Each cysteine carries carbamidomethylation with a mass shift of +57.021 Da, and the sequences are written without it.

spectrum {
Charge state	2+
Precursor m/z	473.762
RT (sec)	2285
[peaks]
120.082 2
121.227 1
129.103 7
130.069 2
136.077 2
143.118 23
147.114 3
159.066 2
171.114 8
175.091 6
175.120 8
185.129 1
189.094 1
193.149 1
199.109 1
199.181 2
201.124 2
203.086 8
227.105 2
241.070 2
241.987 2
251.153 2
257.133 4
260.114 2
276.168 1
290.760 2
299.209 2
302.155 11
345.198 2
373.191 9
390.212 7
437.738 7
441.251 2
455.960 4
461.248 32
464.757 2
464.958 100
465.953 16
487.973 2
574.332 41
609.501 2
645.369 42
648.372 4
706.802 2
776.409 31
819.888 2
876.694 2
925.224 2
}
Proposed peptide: GIMAIANTR (prob. 0.99)
Chemical formula: C39H71N13O12S | Explained intensity: 55% | Backbone bonds with an ion: 7 of 8 | Source protein: DNA-directed RNA polymerase II subunit RPB2 (POLR2B, P30876) | Organism: Homo sapiens
Fragment annotation: 645.369 y6, 574.332 y5, 461.248 y4, 776.409 y7, 143.118 a2, 302.155 b3, 373.191 b4, 175.120 y1, 203.086 MA internal, 171.114 b2, 390.212 y3, 175.091 MA-CO internal, 345.198 a4, 464.757 prec-H2O^2, 276.168 y2, 185.129 AI internal

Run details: Sample from Homo sapiens. Fragmented by HCD.